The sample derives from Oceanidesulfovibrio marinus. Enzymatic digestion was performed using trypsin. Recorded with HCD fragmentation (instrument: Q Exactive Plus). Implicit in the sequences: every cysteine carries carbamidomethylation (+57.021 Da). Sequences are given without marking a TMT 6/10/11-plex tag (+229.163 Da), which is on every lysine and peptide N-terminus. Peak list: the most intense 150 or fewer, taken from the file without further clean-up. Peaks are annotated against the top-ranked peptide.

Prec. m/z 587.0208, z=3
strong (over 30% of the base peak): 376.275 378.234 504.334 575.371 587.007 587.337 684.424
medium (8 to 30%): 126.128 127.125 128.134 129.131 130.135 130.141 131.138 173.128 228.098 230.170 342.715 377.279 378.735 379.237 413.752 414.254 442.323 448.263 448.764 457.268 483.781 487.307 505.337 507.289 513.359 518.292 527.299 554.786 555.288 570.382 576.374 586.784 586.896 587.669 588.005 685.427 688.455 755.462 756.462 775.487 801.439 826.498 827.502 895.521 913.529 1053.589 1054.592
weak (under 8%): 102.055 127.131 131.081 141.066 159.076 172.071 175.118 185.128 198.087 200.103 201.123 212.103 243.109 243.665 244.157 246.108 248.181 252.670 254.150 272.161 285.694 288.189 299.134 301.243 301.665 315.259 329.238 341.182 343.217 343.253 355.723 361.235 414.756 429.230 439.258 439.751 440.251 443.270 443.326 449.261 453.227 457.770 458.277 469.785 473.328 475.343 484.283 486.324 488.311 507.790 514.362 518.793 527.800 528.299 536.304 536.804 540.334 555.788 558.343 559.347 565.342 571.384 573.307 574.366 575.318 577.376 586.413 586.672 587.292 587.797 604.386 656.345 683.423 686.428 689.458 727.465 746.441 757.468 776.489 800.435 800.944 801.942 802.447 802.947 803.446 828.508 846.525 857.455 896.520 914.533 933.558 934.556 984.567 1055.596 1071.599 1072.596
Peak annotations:
126.128	reporter ion
127.125	reporter ion
127.131	reporter ion
128.134	reporter ion
129.131	reporter ion
130.135	reporter ion
130.141	reporter ion
131.081	int. AS-CO
131.138	reporter ion
141.066	int. AS-H2O
159.076	int. AS
172.071	int. GN
173.128	int. SI-CO
185.128	int. IA
200.103	int. AQ
201.123	int. SI
228.098	int. SAS-H2O
230.170	cleaved tag
243.109	int. AGN
244.157	y2-NH3^2
246.108	int. SAS
252.670	y2^2
254.150	int. ASI-H2O
272.161	int. ASI
288.189	y3^2
315.259	a1
343.253	b1
376.275	y1
377.279	y1 isotope
442.323	b2
443.326	b2 isotope
458.277	y7-H2O^2
486.324	y2-H2O
487.307	y2-NH3
488.311	y2-NH3 isotope
504.334	y2
505.337	y2 isotope
513.359	b3
514.362	b3 isotope
558.343	y3-NH3
559.347	y3-NH3 isotope
570.382	b4
571.384	b4 isotope
575.371	y3
576.374	y3 isotope
577.376	y3 2nd isotope
684.424	b5
685.427	b5 isotope
686.428	b5 2nd isotope
688.455	y4
689.458	y4 isotope
727.465	a6
755.462	b6
756.462	b6 isotope
757.468	b6 2nd isotope
775.487	y5
776.489	y5 isotope
826.498	b7
827.502	b7 isotope
828.508	b7 2nd isotope
846.525	y6
895.521	b8-H2O
896.520	b8-H2O isotope
913.529	b8
914.533	b8 isotope
933.558	y7
934.556	y7 isotope
984.567	b9
1053.589	b10-H2O
1054.592	b10-H2O isotope
1055.596	b10-H2O 2nd isotope
1071.599	b10
1072.596	b10 isotope
Sequences that fit:
  IVAGNAASASIAQK	99%
Modified residues: only the fixed ones
Chemical formula: C71[13C]8H137N19[15N]2O23
Calculated mass: 1758.0405 Da
Cleavages seen: 13 of 13
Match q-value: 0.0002
Species: Oceanidesulfovibrio marinus
Stretches of unproven order: none